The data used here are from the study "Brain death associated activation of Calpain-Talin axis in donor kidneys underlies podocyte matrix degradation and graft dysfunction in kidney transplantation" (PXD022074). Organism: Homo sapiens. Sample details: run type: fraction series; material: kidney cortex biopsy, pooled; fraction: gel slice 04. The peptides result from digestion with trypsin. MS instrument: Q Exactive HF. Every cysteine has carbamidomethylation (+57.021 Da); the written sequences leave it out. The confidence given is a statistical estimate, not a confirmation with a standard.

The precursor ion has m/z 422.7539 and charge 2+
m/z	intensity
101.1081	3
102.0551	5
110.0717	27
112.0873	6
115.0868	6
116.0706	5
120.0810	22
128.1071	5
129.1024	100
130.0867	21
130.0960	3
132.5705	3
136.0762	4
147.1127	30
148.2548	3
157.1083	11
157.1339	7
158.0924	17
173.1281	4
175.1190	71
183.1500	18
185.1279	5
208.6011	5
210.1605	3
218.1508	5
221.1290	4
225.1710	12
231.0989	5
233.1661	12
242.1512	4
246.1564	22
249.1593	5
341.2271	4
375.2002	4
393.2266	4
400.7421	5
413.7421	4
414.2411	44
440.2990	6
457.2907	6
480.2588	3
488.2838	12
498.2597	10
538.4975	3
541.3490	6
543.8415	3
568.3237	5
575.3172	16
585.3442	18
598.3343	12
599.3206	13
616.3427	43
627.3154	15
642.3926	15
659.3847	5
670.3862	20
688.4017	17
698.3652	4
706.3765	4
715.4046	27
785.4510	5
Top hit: RLAVTER
Confidence: 0.99
Mods: none; Formula: C35H65N13O11; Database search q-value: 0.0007; Taxon: Homo sapiens; Observed mass: 843.493 Da; Order not shown by the fragments: none
What each peak is:
102.06,immonium E
112.09,immonium R-NH3
157.11,y1-H2O+
158.09,y1-NH3+
175.12,y1+
341.23,b3+
414.24,precursor-NH3++
440.30,b4+
541.35,b5+
575.32,y5+
642.39,a6+
670.39,b6+
688.40,y6+